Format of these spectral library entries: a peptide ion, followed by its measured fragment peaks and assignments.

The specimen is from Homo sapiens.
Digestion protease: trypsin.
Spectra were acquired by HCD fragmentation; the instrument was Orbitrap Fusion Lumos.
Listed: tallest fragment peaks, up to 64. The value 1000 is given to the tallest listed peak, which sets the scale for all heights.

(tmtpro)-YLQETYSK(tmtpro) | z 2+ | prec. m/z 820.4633
{230.1700, 372}
{232.1766, 79}
{305.2142, 241} [intact tag]
{388.2878, 92}
{406.2617, 132}
{440.2827, 143} [a1]
{451.3197, 469} [y1]
{452.2496, 87}
{468.2775, 408} [b1]
{505.3302, 80}
{538.3518, 229} [y2]
{548.3726, 100}
{550.3882, 76}
{581.3615, 196} [b2]
{627.4151, 48}
{634.3726, 116}
{635.4048, 83}
{637.4185, 130}
{652.4142, 48}
{691.3945, 118}
{700.9414, 477}
{701.4150, 119} [y3]
{708.4574, 87}
{709.4199, 156} [b3]
{766.9985, 59}
{774.4678, 124}
{776.4830, 54}
{802.4623, 171} [y4]
{811.9543, 52} [precursor-NH3^2]
{811.9949, 72}
{836.5158, 80}
{838.4625, 142} [b4]
{839.4651, 151} [b4 13C]
{931.5049, 111} [y5]
{933.5389, 99}
{939.5105, 88} [b5]
{940.5128, 132}
{1003.5730, 63}
{1004.5764, 90}
{1006.6210, 54}
{1007.6237, 61}
{1042.5430, 49} [y6-NH3]
{1059.5618, 91} [y6]
{1060.5652, 111} [y6 13C]
{1085.5657, 49}
{1090.6022, 63}
{1091.6056, 79}
{1103.5754, 99}
{1136.6658, 57}
{1172.6550, 103} [y7]
{1173.6498, 185}
{1190.6071, 67}
{1235.7339, 46}
{1243.7505, 55}
{1336.7148, 84}
{1411.7594, 141}
{1467.7898, 101}
{1468.7838, 119}
{1479.8350, 50}
{1480.8488, 244}
{1482.8551, 307}
{1483.8102, 219}
{1484.7998, 462}
{1485.8029, 1000}
Assignment confidence: 0.99